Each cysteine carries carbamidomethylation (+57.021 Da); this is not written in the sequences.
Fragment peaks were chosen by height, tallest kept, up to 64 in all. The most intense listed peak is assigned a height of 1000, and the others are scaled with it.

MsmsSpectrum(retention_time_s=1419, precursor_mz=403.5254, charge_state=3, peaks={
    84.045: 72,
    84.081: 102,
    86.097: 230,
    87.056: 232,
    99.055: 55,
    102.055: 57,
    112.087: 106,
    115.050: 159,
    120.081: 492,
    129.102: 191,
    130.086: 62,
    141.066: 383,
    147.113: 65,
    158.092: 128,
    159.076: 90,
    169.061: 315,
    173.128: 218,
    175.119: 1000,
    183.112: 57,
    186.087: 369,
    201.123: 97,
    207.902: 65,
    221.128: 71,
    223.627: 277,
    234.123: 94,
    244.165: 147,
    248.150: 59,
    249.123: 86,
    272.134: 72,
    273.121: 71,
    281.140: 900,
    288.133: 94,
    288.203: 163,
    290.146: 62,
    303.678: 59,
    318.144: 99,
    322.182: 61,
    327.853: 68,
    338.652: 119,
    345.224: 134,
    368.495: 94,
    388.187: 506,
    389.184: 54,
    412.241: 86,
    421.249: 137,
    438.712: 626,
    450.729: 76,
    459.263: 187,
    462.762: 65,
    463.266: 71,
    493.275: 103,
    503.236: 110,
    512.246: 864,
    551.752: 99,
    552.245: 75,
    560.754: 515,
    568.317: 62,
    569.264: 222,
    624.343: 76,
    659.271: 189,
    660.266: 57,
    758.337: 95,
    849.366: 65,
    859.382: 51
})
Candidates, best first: {"ANFTVDDRDR": 0.99}
Mods: none | Elemental formula: C49H77N17O19 | Calculated mass: 1207.5582 Da | Share of listed intensity explained: 67% | Bond coverage: 9 of 9 | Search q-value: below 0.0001
Interpreted peaks: y1+ = 175.119, y2+ = 290.146, y3++ = 223.627, y4++ = 281.140, y5++ = 338.652, y6++ = 388.187, y7++ = 438.712, y8++ = 512.246, y9++ = 569.264, b2+ = 186.087, y2-H2O+ = 272.134, y2-NH3+ = 273.121, y5-NH3+ = 659.271, y6-NH3+ = 758.337, y7-NH3+ = 859.382, y8-H2O++ = 503.236, y9-NH3++ = 560.754, b2-NH3+ = 169.061, a2+ = 158.092, TV-CO internal = 173.128, TV-H2O internal = 183.112, TV internal = 201.123, FT-CO internal = 221.128, FT internal = 249.123, imm(N) = 87.056, imm(R-NH3) = 112.087, imm(F) = 120.081

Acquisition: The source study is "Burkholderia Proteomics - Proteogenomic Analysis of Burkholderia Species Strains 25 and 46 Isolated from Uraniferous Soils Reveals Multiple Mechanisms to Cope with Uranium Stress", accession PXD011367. Biological source: Burkholderia sp. H5.7(2011). Digestion of the proteins employed trypsin. These spectra were measured on Q Exactive.